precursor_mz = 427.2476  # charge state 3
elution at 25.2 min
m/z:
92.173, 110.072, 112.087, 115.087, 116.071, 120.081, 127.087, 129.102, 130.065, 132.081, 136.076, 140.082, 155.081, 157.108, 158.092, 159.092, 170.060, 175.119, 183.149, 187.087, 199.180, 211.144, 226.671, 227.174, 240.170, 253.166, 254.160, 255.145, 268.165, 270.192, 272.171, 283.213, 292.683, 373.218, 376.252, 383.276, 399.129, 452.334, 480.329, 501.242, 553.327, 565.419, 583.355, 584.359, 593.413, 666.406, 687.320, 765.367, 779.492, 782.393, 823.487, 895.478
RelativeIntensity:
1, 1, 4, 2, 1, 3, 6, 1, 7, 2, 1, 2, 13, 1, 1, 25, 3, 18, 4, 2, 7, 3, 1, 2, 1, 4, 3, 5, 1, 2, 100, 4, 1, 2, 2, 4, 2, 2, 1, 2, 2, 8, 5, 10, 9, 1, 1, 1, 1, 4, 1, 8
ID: ILRPIWNDPR
Confidence in the match: 99%
Modifications: none | Share of listed intensity explained: 70% | Cleavages seen: 7 of 9 | Species: Aliivibrio salmonicida | Measured neutral mass: 1278.721 Da | Order not fixed by the main ion series: N7-D8
Peak assignments: [(112.087, "imm. R-NH3"), (157.108, "y1-H2O"), (158.092, "y1-NH3"), (159.092, "imm. W"), (175.119, "y1"), (183.149, "int(PI-CO)"), (199.180, "a2"), (211.144, "int(PI)"), (227.174, "b2"), (254.160, "y2-H2O"), (255.145, "y2-NH3"), (270.192, "int(LR)"), (272.171, "y2"), (383.276, "b3"), (452.334, "a4"), (480.329, "b4"), (501.242, "y4"), (553.327, "int(RPIW)"), (565.419, "a5"), (593.413, "b5"), (687.320, "y5"), (779.492, "b6"), (782.393, "y6-H2O")]

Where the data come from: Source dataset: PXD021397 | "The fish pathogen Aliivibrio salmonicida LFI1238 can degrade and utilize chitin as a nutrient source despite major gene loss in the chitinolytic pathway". Sample source (organism): Aliivibrio salmonicida LFI1238. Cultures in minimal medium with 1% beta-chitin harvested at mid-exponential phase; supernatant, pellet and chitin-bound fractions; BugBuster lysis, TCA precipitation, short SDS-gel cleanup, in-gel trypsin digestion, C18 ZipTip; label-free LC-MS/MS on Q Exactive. Enzyme: trypsin. MS instrument: Q Exactive | fragmentation: HCD.